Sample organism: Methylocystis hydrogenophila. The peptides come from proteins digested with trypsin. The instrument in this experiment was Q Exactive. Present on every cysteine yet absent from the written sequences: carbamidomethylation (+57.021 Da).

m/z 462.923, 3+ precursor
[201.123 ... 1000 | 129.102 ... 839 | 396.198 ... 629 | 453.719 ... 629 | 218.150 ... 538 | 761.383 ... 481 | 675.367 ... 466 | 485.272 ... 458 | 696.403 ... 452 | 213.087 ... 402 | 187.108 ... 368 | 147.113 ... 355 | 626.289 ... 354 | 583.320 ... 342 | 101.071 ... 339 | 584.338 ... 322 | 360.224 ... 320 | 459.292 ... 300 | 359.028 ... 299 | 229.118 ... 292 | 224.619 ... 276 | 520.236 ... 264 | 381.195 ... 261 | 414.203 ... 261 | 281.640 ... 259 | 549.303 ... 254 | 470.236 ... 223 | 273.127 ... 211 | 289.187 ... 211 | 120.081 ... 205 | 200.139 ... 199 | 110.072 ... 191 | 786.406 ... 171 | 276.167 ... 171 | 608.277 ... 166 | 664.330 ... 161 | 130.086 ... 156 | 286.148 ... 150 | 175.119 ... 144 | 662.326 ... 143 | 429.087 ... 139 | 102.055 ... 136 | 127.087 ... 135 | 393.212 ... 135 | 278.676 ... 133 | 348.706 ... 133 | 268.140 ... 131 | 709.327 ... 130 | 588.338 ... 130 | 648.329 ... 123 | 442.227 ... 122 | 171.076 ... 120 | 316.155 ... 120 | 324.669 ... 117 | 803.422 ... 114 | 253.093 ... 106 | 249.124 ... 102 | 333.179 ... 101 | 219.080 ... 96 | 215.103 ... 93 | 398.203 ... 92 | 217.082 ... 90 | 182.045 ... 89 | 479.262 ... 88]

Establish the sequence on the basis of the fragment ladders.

For precursor m/z 462.923 and charge 3+: neutral mass 1385.747 Da.

y series, C-terminal end first, starting from the mass of water plus a proton (19.018):
y1 147.113: +128.095 = K
y2 218.150: +71.037 = A
y3 289.187: +71.037 = A
y4 360.224: +71.037 = A
y5 459.292: +99.068 = V
y6 588.338: +129.046 = E
y7 675.367: +87.029 = S
y8 803.422: +128.055 = Q
From the last y ion up to MH+: 583.33 = unidentified residues

The b series goes from the N-terminus, and its starting value is a proton (1.007):
b2 200.139: +199.132 = perhaps A + K (order unknown)
b ion 485.272: +285.133 = perhaps E + R, or V + W (order unknown)
b ion 584.338: +99.066 = V

What the steps support is (199.132 Da)(285.133 Da)VQSEVAAAK; they leave the rest open.

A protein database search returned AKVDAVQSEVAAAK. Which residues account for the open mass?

AK weighs 199.132, for the gap of 199.132.
VDA weighs 285.132, for the gap of 285.133.
Its calculated mass is 1385.751 Da, and the precursor gives 1385.747.

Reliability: 0.99
Matched peaks: imm(Q) (101.071); imm(E) (102.055); y1-H2O (129.102); y1-NH3 (130.086); y1 (147.113); b2 (200.139); y2-NH3 (201.123); y2 (218.150); y3 (289.187); y4 (360.224); y8-H2O++ (393.212); y5 (459.292); b5 (485.272); b6 (584.338); y6 (588.338); y7 (675.367); y8-NH3 (786.406); y8 (803.422)